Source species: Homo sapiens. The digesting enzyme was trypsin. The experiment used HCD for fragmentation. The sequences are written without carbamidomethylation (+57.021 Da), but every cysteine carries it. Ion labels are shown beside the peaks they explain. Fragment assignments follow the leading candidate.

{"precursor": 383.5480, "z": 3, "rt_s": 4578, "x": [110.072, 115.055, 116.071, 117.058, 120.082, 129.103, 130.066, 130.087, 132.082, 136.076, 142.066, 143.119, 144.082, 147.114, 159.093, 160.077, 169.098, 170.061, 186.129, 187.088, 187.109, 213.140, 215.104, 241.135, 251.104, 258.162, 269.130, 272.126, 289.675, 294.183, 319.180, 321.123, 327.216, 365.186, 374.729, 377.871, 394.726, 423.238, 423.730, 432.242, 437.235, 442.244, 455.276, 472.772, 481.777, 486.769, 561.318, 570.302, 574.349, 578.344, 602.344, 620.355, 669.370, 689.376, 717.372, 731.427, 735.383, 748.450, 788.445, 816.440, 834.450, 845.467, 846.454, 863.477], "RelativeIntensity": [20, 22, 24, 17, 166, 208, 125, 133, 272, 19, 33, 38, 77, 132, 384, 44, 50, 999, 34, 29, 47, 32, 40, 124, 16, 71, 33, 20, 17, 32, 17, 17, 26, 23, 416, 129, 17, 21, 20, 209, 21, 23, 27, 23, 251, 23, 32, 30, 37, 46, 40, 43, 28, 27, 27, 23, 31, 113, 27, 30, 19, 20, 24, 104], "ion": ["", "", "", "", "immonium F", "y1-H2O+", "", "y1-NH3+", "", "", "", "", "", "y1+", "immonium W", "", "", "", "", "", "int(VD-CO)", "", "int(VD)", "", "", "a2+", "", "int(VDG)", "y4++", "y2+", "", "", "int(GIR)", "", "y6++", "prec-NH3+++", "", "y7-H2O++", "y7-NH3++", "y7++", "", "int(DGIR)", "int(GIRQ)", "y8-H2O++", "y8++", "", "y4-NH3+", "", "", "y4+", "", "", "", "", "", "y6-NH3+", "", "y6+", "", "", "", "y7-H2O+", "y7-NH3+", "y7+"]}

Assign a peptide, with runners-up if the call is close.
1. WVDGIRQFK, 0.99

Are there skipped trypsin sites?
Missed cleavage count: 1; located after R6.

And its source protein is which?
Serine hydrolase BPHL (BPHL, Q86WA6), residues 209 to 217.

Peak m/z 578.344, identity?
The signal at m/z 578.344 is annotated y4+: the last 4 residues (RQFK), charge 1+.